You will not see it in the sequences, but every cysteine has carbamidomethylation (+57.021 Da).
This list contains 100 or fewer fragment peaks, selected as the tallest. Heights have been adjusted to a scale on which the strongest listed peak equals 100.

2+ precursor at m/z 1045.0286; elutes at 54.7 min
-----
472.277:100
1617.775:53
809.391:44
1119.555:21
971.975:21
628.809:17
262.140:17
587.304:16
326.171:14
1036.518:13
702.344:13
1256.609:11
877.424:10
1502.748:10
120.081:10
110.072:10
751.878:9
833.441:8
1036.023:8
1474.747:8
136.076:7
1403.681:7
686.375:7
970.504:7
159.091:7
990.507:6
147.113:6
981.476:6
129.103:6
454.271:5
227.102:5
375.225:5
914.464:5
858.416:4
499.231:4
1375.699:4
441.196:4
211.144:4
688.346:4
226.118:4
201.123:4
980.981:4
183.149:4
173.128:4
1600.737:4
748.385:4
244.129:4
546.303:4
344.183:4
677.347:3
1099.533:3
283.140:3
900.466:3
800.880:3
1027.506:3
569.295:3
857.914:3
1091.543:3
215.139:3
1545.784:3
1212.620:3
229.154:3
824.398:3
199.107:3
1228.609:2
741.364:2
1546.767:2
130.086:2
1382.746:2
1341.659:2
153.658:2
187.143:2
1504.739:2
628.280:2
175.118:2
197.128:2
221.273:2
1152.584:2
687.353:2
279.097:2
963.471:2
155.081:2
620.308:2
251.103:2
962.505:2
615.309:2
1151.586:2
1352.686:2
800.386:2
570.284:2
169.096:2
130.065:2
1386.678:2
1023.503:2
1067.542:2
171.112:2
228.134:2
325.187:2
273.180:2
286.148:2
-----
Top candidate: REFLMAEIEHFVDPLDK (99%)
Mods: none | Molecular formula: C95H145N23O28S | Theoretical neutral mass: 2088.0350 Da | Explained intensity: 80% | Bond coverage: 14 of 16 | Protein match: Glycine--tRNA ligase 1, mitochondrial (GRS1, P38088) | Position in protein: 296-312 | Taxon: Saccharomyces cerevisiae | Precursor neutral mass: 2088.043 Da
Ions assigned: 110.072 is imm H, 120.081 is imm F, 129.103 is y1-H2O, 130.086 is y1-NH3, 147.113 is y1, 183.149 is internal-PL-CO, 211.144 is internal-PL, 244.129 is y2-H2O, 262.140 is y2, 286.148 is b2, 326.171 is internal-DPL, 375.225 is y3, 441.196 is internal-DPLD, 454.271 is y4-H2O, 472.277 is y4, 499.231 is internal-HFVD, 546.303 is b4, 569.295 is y5-H2O, 570.284 is y5-NH3, 587.304 is y5, 628.809 is b10 2+, 677.347 is b5, 686.375 is y6, 702.344 is b11 2+, 748.385 is b6, 751.878 is b12 2+, 800.386 is b13-H2O 2+, 800.880 is b13-NH3 2+, 809.391 is b13 2+, 833.441 is y7, 857.914 is b14 2+, 858.416 is b14 2+ iso1, 877.424 is b7, 914.464 is b15 2+, 970.504 is y8, 971.975 is b16 2+, 990.507 is b8, 1036.023 is parent-H2O 2+, 1036.518 is parent-NH3 2+, 1099.533 is y9, 1119.555 is b9, 1212.620 is y10, 1228.609 is a10, 1256.609 is b10, 1341.659 is y11, 1403.681 is b11, 1474.747 is a12, 1502.748 is b12, 1600.737 is b13-NH3, 1617.775 is b13

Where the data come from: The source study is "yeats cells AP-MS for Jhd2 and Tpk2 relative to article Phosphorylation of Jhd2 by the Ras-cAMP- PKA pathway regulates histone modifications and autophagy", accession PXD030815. Sample: Saccharomyces cerevisiae. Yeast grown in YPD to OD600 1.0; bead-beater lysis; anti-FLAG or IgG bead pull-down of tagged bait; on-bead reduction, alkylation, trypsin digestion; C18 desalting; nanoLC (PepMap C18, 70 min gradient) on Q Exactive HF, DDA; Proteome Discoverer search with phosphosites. Sample details: material: affinity-purified protein complexes from cell lysate; medium: YPD rich medium; time: grown to OD600 1.0; extract: anti-FLAG or IgG bead affinity purification, on-bead trypsin digest. Peptides were generated by digestion with trypsin. Precursors were fragmented using HCD; instrument: Q Exactive HF.